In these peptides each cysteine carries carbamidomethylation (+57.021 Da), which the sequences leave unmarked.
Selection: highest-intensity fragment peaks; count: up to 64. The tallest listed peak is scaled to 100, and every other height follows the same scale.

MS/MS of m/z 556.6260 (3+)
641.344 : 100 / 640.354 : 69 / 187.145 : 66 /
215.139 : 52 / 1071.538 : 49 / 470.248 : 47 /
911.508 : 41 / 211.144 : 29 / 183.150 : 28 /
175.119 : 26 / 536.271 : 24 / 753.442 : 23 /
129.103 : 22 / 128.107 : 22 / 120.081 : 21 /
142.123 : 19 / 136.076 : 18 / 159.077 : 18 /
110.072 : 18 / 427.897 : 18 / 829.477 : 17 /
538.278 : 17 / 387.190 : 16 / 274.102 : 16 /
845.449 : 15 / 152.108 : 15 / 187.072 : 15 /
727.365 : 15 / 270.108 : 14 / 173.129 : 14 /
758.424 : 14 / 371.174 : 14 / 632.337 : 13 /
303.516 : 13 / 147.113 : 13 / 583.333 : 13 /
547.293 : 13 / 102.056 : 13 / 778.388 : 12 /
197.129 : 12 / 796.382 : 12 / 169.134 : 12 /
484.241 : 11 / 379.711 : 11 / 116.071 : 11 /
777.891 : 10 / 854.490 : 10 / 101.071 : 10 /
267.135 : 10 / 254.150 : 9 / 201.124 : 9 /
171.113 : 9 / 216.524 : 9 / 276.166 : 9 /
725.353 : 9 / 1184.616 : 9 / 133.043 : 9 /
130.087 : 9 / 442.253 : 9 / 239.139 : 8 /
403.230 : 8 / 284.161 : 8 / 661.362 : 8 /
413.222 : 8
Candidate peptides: {"LTGDPLCGTIGIGHTR": "99%"}
Share of listed intensity explained: 66%; Bonds covered: 14 of 15; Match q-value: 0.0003; From protein: Glutamine--fructose-6-phosphate aminotransferase [isomerizing] (glmS, A0ABT6T9G9); Position in protein: 58-73; Residues the ladder does not order: G3-D4
Peak assignments:
* 175.119 = y1
* 276.166 = y2
* 413.222 = y3
* 470.248 = y4
* 583.333 = y5
* 640.354 = y6
* 753.442 = y7
* 854.490 = y8
* 911.508 = y9
* 1071.538 = y10
* 536.271 = y10++
* 1184.616 = y11
* 641.344 = y12++
* 727.365 = y14++
* 777.891 = y15++
* 215.139 = b2
* 387.190 = b4
* 484.241 = b5
* 632.337 = y12-H2O++
* 197.129 = b2-H2O
* 254.150 = b3-H2O
* 187.145 = a2
* 159.077 = int. TG
* 171.113 = int. IG
* 183.150 = int. PL-CO
* 211.144 = int. PL
* 270.108 = int. GDP
* 274.102 = int. TGD
* 371.174 = int. PLC
* 110.072 = imm H
* 133.043 = imm C(cam)
* 778.388 = y15++ isotope

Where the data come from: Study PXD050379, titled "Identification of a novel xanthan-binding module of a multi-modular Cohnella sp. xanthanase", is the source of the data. The sample originates from Cohnella sp. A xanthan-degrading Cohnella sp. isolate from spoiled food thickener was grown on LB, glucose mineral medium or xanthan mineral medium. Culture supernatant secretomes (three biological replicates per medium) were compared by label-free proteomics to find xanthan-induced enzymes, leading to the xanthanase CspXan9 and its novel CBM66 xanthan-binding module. Sample conditions: strain: 56 VKM B-36720; genome: JAZDQE000000000; material: culture supernatant (secretome); extract: in-gel tryptic digest. Proteolysis: trypsin. Mass spectrometer: Q Exactive HF. Fragmentation method: HCD.